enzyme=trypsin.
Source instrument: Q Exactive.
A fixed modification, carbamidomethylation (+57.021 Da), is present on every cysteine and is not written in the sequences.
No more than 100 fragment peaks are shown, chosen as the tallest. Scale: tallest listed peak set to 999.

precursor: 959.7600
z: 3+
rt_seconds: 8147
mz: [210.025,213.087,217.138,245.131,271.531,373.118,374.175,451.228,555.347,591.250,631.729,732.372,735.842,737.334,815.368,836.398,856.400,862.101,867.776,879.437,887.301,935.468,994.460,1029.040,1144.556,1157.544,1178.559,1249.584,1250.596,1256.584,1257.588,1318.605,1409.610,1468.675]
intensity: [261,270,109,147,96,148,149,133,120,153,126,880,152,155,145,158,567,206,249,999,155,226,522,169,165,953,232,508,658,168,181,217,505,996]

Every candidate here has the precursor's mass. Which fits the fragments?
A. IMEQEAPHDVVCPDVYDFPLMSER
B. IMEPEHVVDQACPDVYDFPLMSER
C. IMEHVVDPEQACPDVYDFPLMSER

B = IMEPEHVVDQACPDVYDFPLMSER. Count of matched b and y ions: 10 for A, 14 for B and 11 for C.

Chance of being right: 0.90
Matched peaks: 732.372 -> y6, 879.437 -> y7, 994.460 -> y8, 1157.544 -> y9, 1256.584 -> y10, 1468.675 -> y12, 245.131 -> b2, 374.175 -> b3, 737.334 -> b6, 836.398 -> b7, 935.468 -> b8, 1178.559 -> b10, 1249.584 -> b11, 1409.610 -> b12, 217.138 -> a2, 213.087 -> internal PD, 373.118 -> internal CPD, 451.228 -> internal HVVD, 1250.596 -> b11 isotope, 1257.588 -> y10 isotope